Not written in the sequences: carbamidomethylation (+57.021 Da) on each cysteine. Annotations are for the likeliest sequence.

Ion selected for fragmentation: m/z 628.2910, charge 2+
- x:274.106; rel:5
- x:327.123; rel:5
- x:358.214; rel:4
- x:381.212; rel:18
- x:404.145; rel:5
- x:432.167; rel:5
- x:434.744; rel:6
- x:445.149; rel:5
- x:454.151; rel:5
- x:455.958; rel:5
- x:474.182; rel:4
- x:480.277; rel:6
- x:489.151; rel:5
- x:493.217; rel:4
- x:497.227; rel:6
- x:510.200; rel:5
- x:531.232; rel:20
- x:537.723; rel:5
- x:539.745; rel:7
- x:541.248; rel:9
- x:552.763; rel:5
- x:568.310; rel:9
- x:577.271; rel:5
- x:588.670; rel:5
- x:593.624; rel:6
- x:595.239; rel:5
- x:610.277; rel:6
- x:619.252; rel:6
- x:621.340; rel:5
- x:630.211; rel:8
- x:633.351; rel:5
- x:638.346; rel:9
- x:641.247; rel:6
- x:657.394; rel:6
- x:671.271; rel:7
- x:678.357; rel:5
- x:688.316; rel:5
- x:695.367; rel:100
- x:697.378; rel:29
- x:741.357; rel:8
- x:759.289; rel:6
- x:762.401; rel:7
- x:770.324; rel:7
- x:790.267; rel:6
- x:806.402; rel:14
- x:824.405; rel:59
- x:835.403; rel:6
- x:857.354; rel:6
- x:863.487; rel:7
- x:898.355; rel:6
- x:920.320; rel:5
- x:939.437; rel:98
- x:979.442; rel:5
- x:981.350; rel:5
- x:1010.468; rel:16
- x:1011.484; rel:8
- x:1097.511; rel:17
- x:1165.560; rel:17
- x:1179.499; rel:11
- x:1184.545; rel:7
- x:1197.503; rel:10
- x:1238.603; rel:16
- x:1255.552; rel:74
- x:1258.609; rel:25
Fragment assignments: y3 +AYK = 381.212, y4 +V = 480.277, y6 +AS = 638.346, y7 +G = 695.367, y8 +E = 824.405, y9 +D = 939.437, y10 +A = 1010.468, y11 +S = 1097.511, y12 +S = 1184.545, b5 = 432.167, y7-17 = 678.357, y8-18 = 806.402, y10-17(2+) = 497.227, b8-18 = 671.271, b10-18 = 857.354
Proposed peptide: ASSADEGASVAYK
Est. probability: 0.99
Modified residues: none
Formula: C52H82N14O22
Matched intensity: 46%
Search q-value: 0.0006
Measured neutral mass: 1254.567 Da
Termini: one end was not made by the enzyme
Order not fixed by the main ion series: A8-S9, A11-K13

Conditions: Protein digestion was performed with trypsin. Tandem mass spectra were obtained on timsTOF Pro.